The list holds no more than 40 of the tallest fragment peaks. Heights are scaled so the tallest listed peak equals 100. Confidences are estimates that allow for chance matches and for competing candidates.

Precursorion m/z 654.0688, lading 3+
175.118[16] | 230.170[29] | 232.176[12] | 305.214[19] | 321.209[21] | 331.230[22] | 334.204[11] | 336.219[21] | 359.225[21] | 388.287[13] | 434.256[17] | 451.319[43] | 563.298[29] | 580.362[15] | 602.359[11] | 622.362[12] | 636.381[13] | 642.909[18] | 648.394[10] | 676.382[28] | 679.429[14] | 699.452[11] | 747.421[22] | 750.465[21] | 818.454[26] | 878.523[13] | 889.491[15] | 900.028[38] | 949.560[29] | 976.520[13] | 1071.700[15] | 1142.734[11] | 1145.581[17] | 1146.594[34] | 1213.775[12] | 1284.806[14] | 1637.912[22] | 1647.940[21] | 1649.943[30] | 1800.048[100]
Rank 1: [+304.2071]-EEIAAASTK[+304.2071]K[+304.2071]
Confidence: 0.99
Elemental formula: C68[13C]21H153N15[15N]6O26; Calculated monoisotopic mass: 1959.1822 Da; Bonds covered: 8 of 9; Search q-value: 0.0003; Organism: Mus musculus; Observed mass: 1959.185 Da; Order taken from the database: T8-K9
Peak assignments:
175.118[16] ? | 230.170[29] ? | 232.176[12] ? | 305.214[19] whole tag | 321.209[21] ? | 331.230[22] ? | 334.204[11] ? | 336.219[21] ? | 359.225[21] ? | 388.287[13] ? | 434.256[17] b1 | 451.319[43] y1 | 563.298[29] b2 | 580.362[15] ? | 602.359[11] ? | 622.362[12] ? | 636.381[13] ? | 642.909[18] y7^2 | 648.394[10] p-NH3^3 | 676.382[28] b3 | 679.429[14] ? | 699.452[11] y8^2 | 747.421[22] b4 | 750.465[21] ? | 818.454[26] b5 | 878.523[13] ? | 889.491[15] b6 | 900.028[38] ? | 949.560[29] ? | 976.520[13] b7 | 1071.700[15] y4 | 1142.734[11] y5 | 1145.581[17] ? | 1146.594[34] ? | 1213.775[12] y6 | 1284.806[14] y7 | 1637.912[22] ? | 1647.940[21] ? | 1649.943[30] ? | 1800.048[100] ?

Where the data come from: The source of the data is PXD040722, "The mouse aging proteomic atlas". Source species: Mus musculus. The sample: strain: C57BL/6J; genotype: wild type; mixed in run: ages 6, 15, 24 and 30 months. Proteins were digested with trypsin. The mass spectrometer used for acquisition was Orbitrap Fusion Lumos.